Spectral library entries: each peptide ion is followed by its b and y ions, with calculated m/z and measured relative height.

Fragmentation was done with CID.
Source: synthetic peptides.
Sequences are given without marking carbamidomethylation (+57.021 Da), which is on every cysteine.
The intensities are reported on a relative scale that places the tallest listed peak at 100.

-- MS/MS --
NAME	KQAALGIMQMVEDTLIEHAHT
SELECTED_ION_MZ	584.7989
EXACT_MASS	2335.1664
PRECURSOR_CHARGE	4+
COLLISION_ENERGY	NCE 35
m=200.121 h=1 b4 2+
m=233.114 h=1 y4 2+
m=236.454 h=1 y6 3+
m=257.124 h=1 y2
m=257.161 h=1 b2
m=274.149 h=1 y7 3+
m=285.174 h=1 b6 2+
m=328.162 h=3 y3
m=328.198 h=3 b3
m=341.716 h=8 b7 2+
m=346.173 h=1 y9 3+
m=354.177 h=1 y6 2+
m=389.188 h=1 y10 3+
m=399.235 h=7 b4
m=407.236 h=10 b8 2+
m=422.210 h=3 y11 3+
m=461.243 h=5 y8 2+
m=465.220 h=1 y4
m=471.265 h=11 b9 2+
m=508.577 h=32 y13 3+
m=512.319 h=8 b5
m=518.757 h=8 y9 2+
m=536.786 h=17 b10 2+
m=552.257 h=22 y14 3+
m=569.341 h=18 b6
m=586.320 h=1 b11 2+
m=589.952 h=1 y15 3+
m=594.263 h=2 y5
m=608.959 h=6 y16 3+
m=632.812 h=96 y11 2+
m=646.654 h=2 y17 3+
m=650.841 h=3 b12 2+
m=670.333 h=1 y18 3+
m=670.345 h=1 b18 3+
m=682.425 h=45 b7
m=694.012 h=1 y19 3+
m=694.024 h=1 b19 3+
m=698.332 h=76 y12 2+
m=707.347 h=2 y6
m=708.355 h=2 b13 2+
m=758.879 h=1 b14 2+
m=762.362 h=100 y13 2+
m=813.465 h=11 b8
m=815.421 h=2 b15 2+
m=820.431 h=1 y7
m=827.882 h=51 y14 2+
m=871.963 h=1 b16 2+
m=884.424 h=1 y15 2+
m=912.935 h=4 y16 2+
m=921.479 h=1 y8
m=936.484 h=1 b17 2+
m=941.524 h=4 b9
m=969.477 h=1 y17 2+
m=1036.506 h=1 y9
m=1040.514 h=1 y19 2+
m=1040.532 h=1 b19 2+
m=1072.564 h=1 b10
m=1165.548 h=1 y10
m=1264.617 h=1 y11
m=1300.675 h=1 b12

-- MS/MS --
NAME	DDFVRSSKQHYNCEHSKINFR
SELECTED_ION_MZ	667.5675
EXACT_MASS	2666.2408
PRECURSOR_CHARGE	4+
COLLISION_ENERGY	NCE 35
m=226.475 h=2 y5 3+
m=231.061 h=2 b2
m=275.161 h=4 y4 2+
m=301.172 h=4 y7 3+
m=317.153 h=1 b5 2+
m=322.187 h=6 y2
m=339.208 h=5 y5 2+
m=355.177 h=2 b9 3+
m=378.130 h=6 b3
m=382.724 h=16 y6 2+
m=397.529 h=4 y9 3+
m=404.185 h=2 b7 2+
m=435.544 h=3 y10 3+
m=436.230 h=21 y3
m=451.254 h=23 y7 2+
m=455.218 h=3 b11 3+
m=468.233 h=11 b8 2+
m=477.198 h=6 b4
m=493.232 h=5 b12 3+
m=532.262 h=23 b9 2+
m=535.584 h=62 y12 3+
m=546.576 h=8 b13 3+
m=549.314 h=63 y4
m=578.271 h=9 y13 3+
m=595.790 h=19 y9 2+
m=600.791 h=52 b10 2+
m=633.299 h=19 b5
m=635.276 h=76 b15 3+
m=649.980 h=49 y15 3+
m=652.812 h=76 y10 2+
m=677.409 h=23 y5
m=682.323 h=20 b11 2+
m=734.344 h=100 y11 2+
m=739.345 h=21 b12 2+
m=764.441 h=61 y6
m=782.694 h=3 b19 3+
m=802.873 h=98 y12 2+
m=807.363 h=21 b7
m=813.070 h=11 y19 3+
m=819.360 h=6 b13 2+
m=831.717 h=10 b20 3+
m=851.412 h=4 y20 3+
m=866.902 h=12 y13 2+
m=883.881 h=52 b14 2+
m=901.500 h=10 y7
m=935.458 h=40 b8
m=952.411 h=28 b15 2+
m=974.466 h=1 y15 2+
m=995.927 h=1 b16 2+
m=1017.982 h=1 y16 2+
m=1030.543 h=4 y8
m=1063.517 h=15 b9
m=1096.032 h=1 y17 2+
m=1116.516 h=1 b18 2+
m=1173.538 h=1 b19 2+
m=1190.573 h=2 y9
m=1200.576 h=2 b10
m=1304.616 h=2 y10
m=1363.639 h=1 b11
m=1467.680 h=1 y11

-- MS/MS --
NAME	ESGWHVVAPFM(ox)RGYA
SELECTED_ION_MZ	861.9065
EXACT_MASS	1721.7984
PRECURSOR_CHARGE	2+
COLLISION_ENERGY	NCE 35
m=253.118 h=1 y2
m=274.103 h=1 b3
m=310.140 h=1 y3
m=398.193 h=1 b7 2+
m=429.202 h=1 y7 2+
m=460.183 h=2 b4
m=466.241 h=4 y4
m=482.238 h=1 b9 2+
m=514.255 h=3 y9 2+
m=597.242 h=22 b5
m=613.276 h=4 y5
m=629.290 h=1 b11 2+
m=632.319 h=25 y11 2+
m=696.310 h=67 b6
m=707.340 h=8 b12 2+
m=725.358 h=12 y12 2+
m=735.851 h=2 b13 2+
m=753.869 h=11 y13 2+
m=760.345 h=22 y6
m=795.378 h=70 b7
m=797.385 h=24 y14 2+
m=817.383 h=90 b14 2+
m=857.397 h=1 y7
m=866.416 h=7 b8
m=928.435 h=100 y8
m=963.468 h=20 b9
m=1027.503 h=91 y9
m=1110.537 h=3 b10
m=1126.571 h=39 y10
m=1257.572 h=2 b11
m=1263.630 h=12 y11
m=1413.673 h=1 b12
m=1449.710 h=1 y12
m=1470.695 h=1 b13
m=1506.731 h=1 y13

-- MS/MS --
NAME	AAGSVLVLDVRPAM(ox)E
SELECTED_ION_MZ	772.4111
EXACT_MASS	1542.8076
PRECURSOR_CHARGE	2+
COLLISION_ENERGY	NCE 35
m=287.135 h=1 b4
m=295.096 h=4 y2
m=366.133 h=1 y3
m=386.203 h=3 b5
m=417.195 h=1 y7 2+
m=463.186 h=60 y4
m=499.287 h=6 b6
m=523.271 h=2 y9 2+
m=541.322 h=1 b11 2+
m=579.813 h=1 y10 2+
m=589.848 h=1 b12 2+
m=598.356 h=14 b7
m=619.287 h=52 y5
m=625.367 h=1 b13 2+
m=629.347 h=1 y11 2+
m=672.863 h=1 y12 2+
m=698.884 h=8 b14 2+
m=701.374 h=1 y13 2+
m=711.440 h=15 b8
m=718.355 h=24 y6
m=826.467 h=13 b9
m=833.382 h=51 y7
m=925.535 h=22 b10
m=946.466 h=53 y8
m=1045.535 h=25 y9
m=1081.636 h=100 b11
m=1158.619 h=20 y10
m=1178.689 h=1 b12
m=1249.726 h=2 b13
m=1257.687 h=2 y11
m=1344.719 h=1 y12
m=1396.762 h=1 b14
m=1401.741 h=1 y13

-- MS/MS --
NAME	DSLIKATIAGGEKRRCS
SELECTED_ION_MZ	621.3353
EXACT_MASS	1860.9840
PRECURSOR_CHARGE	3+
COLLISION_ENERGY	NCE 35
m=203.066 h=2 b2
m=266.081 h=1 y2
m=279.168 h=1 b5 2+
m=316.150 h=10 b3
m=353.693 h=8 y5 2+
m=365.211 h=1 b7 2+
m=418.214 h=1 y6 2+
m=422.182 h=2 y3
m=429.234 h=7 b4
m=446.725 h=2 y7 2+
m=457.271 h=1 b9 2+
m=475.235 h=4 y8 2+
m=510.754 h=7 y9 2+
m=514.293 h=2 b11 2+
m=557.329 h=3 b5
m=567.296 h=8 y10 2+
m=578.283 h=4 y4
m=578.814 h=4 b12 2+
m=617.820 h=1 y11 2+
m=628.366 h=1 b6
m=642.862 h=2 b13 2+
m=653.338 h=100 y12 2+
m=706.378 h=4 y5
m=717.386 h=84 y13 2+
m=729.414 h=2 b7
m=773.928 h=64 y14 2+
m=830.470 h=11 y15 2+
m=835.420 h=2 y6
m=842.498 h=2 b8
m=873.986 h=1 y16 2+
m=878.978 h=11 b16 2+
m=892.442 h=1 y7
m=913.535 h=1 b9
m=949.463 h=1 y8
m=970.557 h=1 b10
m=1020.500 h=1 y9
m=1027.578 h=1 b11
m=1156.621 h=1 b12
m=1284.716 h=1 b13
m=1305.669 h=1 y12

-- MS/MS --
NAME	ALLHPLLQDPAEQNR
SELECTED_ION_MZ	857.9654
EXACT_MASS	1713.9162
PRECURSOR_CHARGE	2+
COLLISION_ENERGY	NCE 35
m=289.162 h=1 y2
m=298.213 h=1 b3
m=379.750 h=1 b7 2+
m=415.194 h=1 y7 2+
m=417.220 h=4 y3
m=435.271 h=25 b4
m=443.779 h=1 b8 2+
m=479.223 h=1 y8 2+
m=501.293 h=1 b9 2+
m=532.324 h=2 b5
m=535.765 h=1 y9 2+
m=546.263 h=2 y4
m=585.338 h=1 b11 2+
m=592.307 h=1 y10 2+
m=617.300 h=2 y5
m=640.833 h=13 y11 2+
m=645.408 h=6 b6
m=649.859 h=1 b12 2+
m=709.363 h=18 y12 2+
m=714.353 h=100 y6
m=758.492 h=11 b7
m=765.905 h=6 y13 2+
m=770.910 h=1 b14 2+
m=822.447 h=3 y14 2+
m=829.380 h=14 y7
m=886.551 h=8 b8
m=957.438 h=11 y8
m=1001.578 h=61 b9
m=1070.522 h=10 y9
m=1098.631 h=1 b10
m=1169.668 h=1 b11
m=1183.607 h=7 y10
m=1280.659 h=97 y11
m=1298.710 h=3 b12
m=1417.718 h=3 y12
m=1426.769 h=1 b13
m=1530.802 h=1 y13
m=1540.812 h=1 b14

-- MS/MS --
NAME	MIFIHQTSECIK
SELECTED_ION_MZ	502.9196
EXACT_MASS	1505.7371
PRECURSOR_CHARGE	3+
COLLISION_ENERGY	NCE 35
m=147.113 h=1 y1
m=245.132 h=8 b2
m=260.197 h=1 y2
m=275.139 h=1 y4 2+
m=318.655 h=1 y5 2+
m=321.675 h=1 b5 2+
m=369.179 h=1 y6 2+
m=385.705 h=1 b6 2+
m=392.200 h=1 b3
m=420.228 h=1 y3
m=433.208 h=1 y7 2+
m=436.228 h=1 b7 2+
m=479.744 h=1 b8 2+
m=549.270 h=1 y4
m=558.279 h=5 y9 2+
m=624.281 h=2 b10 2+
m=631.814 h=100 y10 2+
m=636.302 h=1 y5
m=642.343 h=1 b5
m=680.823 h=1 b11 2+
m=688.356 h=22 y11 2+
m=737.350 h=1 y6
m=770.402 h=1 b6
m=865.408 h=1 y7
m=871.449 h=1 b7
m=958.482 h=1 b8
m=1002.467 h=1 y8
m=1087.524 h=1 b9
m=1115.551 h=1 y9
m=1247.555 h=1 b10

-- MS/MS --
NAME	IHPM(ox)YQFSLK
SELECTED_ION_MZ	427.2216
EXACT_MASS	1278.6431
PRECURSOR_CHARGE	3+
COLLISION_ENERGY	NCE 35
m=126.079 h=1 b2 2+
m=147.113 h=4 y1
m=174.118 h=1 y3 2+
m=174.605 h=1 b3 2+
m=247.652 h=12 y4 2+
m=248.123 h=12 b4 2+
m=251.150 h=19 b2
m=260.197 h=3 y2
m=311.682 h=6 y5 2+
m=329.655 h=15 b5 2+
m=347.229 h=20 y3
m=348.203 h=6 b3
m=393.684 h=71 b6 2+
m=466.731 h=1 y7 2+
m=467.218 h=14 b7 2+
m=494.297 h=100 y4
m=495.238 h=55 b4
m=510.734 h=5 b8 2+
m=515.257 h=29 y8 2+
m=567.276 h=3 b9 2+
m=583.787 h=4 y9 2+
m=622.356 h=16 y5
m=658.302 h=12 b5
m=785.419 h=3 y6
m=786.360 h=7 b6
m=932.455 h=1 y7
m=933.429 h=1 b7
m=1020.461 h=1 b8

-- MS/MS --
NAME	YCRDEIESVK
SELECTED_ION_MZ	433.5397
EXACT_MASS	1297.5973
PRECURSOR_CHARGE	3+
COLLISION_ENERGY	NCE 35
m=147.113 h=11 y1
m=167.110 h=1 y3 2+
m=231.632 h=1 y4 2+
m=240.605 h=3 b3 2+
m=246.181 h=3 y2
m=288.174 h=11 y5 2+
m=298.118 h=33 b4 2+
m=324.101 h=9 b2
m=333.213 h=26 y3
m=352.695 h=1 y6 2+
m=362.640 h=24 b5 2+
m=410.208 h=4 y7 2+
m=462.256 h=79 y4
m=480.202 h=2 b3
m=483.703 h=8 b7 2+
m=488.259 h=49 y8 2+
m=527.219 h=3 b8 2+
m=568.274 h=100 y9 2+
m=575.340 h=33 y5
m=576.753 h=12 b9 2+
m=595.229 h=6 b4
m=704.383 h=9 y6
m=724.272 h=27 b5
m=819.409 h=2 y7
m=837.356 h=5 b6
m=966.399 h=1 b7
m=975.511 h=1 y8
m=1053.431 h=2 b8

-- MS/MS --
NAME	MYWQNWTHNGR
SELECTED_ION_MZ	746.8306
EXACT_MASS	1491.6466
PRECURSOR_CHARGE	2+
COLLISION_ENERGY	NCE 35
m=232.140 h=4 y2
m=295.111 h=5 b2
m=346.183 h=18 y3
m=442.710 h=2 y7 2+
m=481.190 h=13 b3
m=483.242 h=34 y4
m=506.739 h=2 y8 2+
m=584.290 h=63 y5
m=599.779 h=100 y9 2+
m=609.249 h=7 b4
m=631.264 h=3 b9 2+
m=659.775 h=3 b10 2+
m=681.310 h=29 y10 2+
m=723.292 h=13 b5
m=770.369 h=35 y6
m=884.412 h=51 y7
m=909.371 h=9 b6
m=1010.419 h=6 b7
m=1012.471 h=36 y8
m=1147.478 h=10 b8
m=1198.550 h=16 y9
m=1261.521 h=8 b9
m=1318.542 h=2 b10
m=1361.613 h=1 y10

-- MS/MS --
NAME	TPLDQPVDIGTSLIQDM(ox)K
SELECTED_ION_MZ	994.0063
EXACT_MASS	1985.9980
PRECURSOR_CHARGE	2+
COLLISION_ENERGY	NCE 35
m=294.148 h=5 y2
m=312.192 h=4 b3
m=409.175 h=7 y3
m=427.219 h=15 b4
m=537.234 h=23 y4
m=555.277 h=29 b5
m=561.297 h=1 y10 2+
m=650.318 h=14 y5
m=652.330 h=3 b6
m=668.345 h=2 y12 2+
m=716.871 h=5 y13 2+
m=751.398 h=11 b7
m=763.402 h=10 y6
m=780.901 h=5 y14 2+
m=838.414 h=3 y15 2+
m=850.434 h=15 y7
m=866.425 h=33 b8
m=894.956 h=4 y16 2+
m=943.482 h=15 y17 2+
m=951.482 h=13 y8
m=979.509 h=23 b9
m=1008.503 h=56 y9
m=1036.531 h=3 b10
m=1121.587 h=47 y10
m=1137.579 h=3 b11
m=1224.611 h=2 b12
m=1236.614 h=36 y11
m=1335.682 h=6 y12
m=1337.695 h=5 b13
m=1432.735 h=100 y13
m=1450.779 h=10 b14
m=1560.794 h=8 y14
m=1578.837 h=4 b15
m=1675.821 h=9 y15
m=1693.864 h=13 b16
m=1788.905 h=2 y16
m=1840.900 h=1 b17